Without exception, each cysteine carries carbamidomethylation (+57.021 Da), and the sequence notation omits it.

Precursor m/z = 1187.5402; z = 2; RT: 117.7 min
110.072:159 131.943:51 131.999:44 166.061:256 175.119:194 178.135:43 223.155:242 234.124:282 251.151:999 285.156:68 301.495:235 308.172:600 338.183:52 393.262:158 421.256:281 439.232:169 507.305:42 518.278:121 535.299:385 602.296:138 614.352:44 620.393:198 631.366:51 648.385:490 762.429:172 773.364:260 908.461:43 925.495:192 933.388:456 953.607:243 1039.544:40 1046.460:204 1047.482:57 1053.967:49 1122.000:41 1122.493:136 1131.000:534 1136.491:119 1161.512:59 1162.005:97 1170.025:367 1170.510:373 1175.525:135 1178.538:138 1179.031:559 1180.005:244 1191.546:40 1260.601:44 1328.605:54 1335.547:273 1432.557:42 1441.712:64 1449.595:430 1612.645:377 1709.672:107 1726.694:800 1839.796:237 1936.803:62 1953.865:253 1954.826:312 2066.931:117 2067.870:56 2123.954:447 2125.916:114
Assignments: 175.119 -> y1+ +R; 338.183 -> y2+ +Y; 439.232 -> y3+ +T; 602.296 -> y4+ +Y; 773.364 -> y6+ +GN; 933.388 -> y7+ +C; 1046.460 -> y8+ +I; 1175.525 -> y9+ +E; 1335.547 -> y10+ +C; 1449.595 -> y11+ +N; 1612.645 -> y12+ +Y; 1726.694 -> y13+ +N; 1839.796 -> y14+ +I; 2066.931 -> y16+ +LN; 2123.954 -> y17+ +G; 1131.000 -> y18++ +H; 251.151 -> b2+ +LH; 308.172 -> b3+ +G; 421.256 -> b4+ +L; 535.299 -> b5+ +N; 648.385 -> b6+ +I; 762.429 -> b7+ +N; 925.495 -> b8+ +Y; 1039.544 -> b9+ +N; 1328.605 -> b11+ +CE; 1441.712 -> b12+ +I; 1432.557 -> y11-NH3+; 1709.672 -> y13-NH3+; 1936.803 -> y15-NH3+; 1053.967 -> y17-NH3++; 1122.000 -> y18-H2O++; 1122.493 -> y18-NH3++; 518.278 -> b5-NH3+; 631.366 -> b6-NH3+; 908.461 -> b8-NH3+; 223.155 -> a2+; 393.262 -> a4+; 507.305 -> a5+; 620.393 -> a6+; 1178.538 -> prec-H2O++; 1179.031 -> prec-NH3++; 285.156 -> int. GLN; 110.072 -> imm H
Likeliest peptide: LHGLNINYNCEICGNYTYR
Estimated confidence: 99%
PTMs: only the fixed ones
Error: +1.2 ppm
Explained intensity: 76%
Bond coverage: 17 of 18
Order taken from the database: G14-N15

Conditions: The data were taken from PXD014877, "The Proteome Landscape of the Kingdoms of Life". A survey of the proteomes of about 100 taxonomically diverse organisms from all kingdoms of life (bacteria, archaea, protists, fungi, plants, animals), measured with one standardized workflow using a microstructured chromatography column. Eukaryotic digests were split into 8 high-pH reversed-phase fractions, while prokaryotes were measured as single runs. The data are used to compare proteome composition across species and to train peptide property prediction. The sample: organism: Gallus gallus; fraction: high-pH fraction 7. Digestion: trypsin. For these measurements the instrument was Q Exactive and fragmentation was done by HCD.